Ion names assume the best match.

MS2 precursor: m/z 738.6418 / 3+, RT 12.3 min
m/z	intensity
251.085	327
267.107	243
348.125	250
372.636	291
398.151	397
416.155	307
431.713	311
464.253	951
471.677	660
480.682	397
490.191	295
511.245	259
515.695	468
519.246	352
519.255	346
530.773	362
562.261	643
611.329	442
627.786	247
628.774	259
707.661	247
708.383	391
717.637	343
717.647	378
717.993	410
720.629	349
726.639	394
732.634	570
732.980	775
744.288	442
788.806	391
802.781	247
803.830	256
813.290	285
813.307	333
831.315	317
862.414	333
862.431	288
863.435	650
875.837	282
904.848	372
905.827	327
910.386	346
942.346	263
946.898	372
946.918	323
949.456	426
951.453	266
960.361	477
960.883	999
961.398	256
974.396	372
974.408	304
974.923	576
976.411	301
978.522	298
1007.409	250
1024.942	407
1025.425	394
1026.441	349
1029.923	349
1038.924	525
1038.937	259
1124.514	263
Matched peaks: 464.253 -> y4 | 611.329 -> y5 | 862.431 -> y8 | 431.713 -> y8 2+ | 949.456 -> y9 | 562.261 -> y11 2+ | 627.786 -> y12 2+ | 974.408 -> y19 2+ | 1038.924 -> y20 2+ | 267.107 -> b2 | 744.288 -> b7 | 831.315 -> b8 | 416.155 -> b8 2+ | 960.361 -> b9 | 480.682 -> b9 2+ | 875.837 -> b17 2+ | 960.883 -> b19 2+ | 1024.942 -> b20 2+ | 1029.923 -> y20-H2O 2+ | 813.307 -> b8-H2O | 942.346 -> b9-H2O | 471.677 -> b9-H2O 2+ | 732.634 -> p-H2O 3+ | 732.980 -> p-NH3 3+ | 348.125 -> int. SEM
Likeliest peptide: HEESSSSSEMSSSGGHFGLKM(ox) (0.99)
Modified residues: oxidation on M21
Elemental formula: C88H136N26O37S2
Theoretical neutral mass: 2212.9001 Da
Precursor error: +1.6 ppm
Share of listed intensity explained: 46%
Cleavages seen: 12 of 20
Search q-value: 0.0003
Source protein: Seminal vesicle secretory protein 5 (Svs5, P30933)
Protein positions: 80-100
Observed mass: 2212.904 Da
Order taken from the database: E3-S7, G14-H16, G18-L19

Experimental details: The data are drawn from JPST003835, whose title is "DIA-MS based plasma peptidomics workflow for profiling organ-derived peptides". The sample is from Mus musculus. Experimental condition: material: muscle; extract: endogenous peptide extract. Measurement was carried out with no protease digestion. The mass spectrometer was timsTOF HT.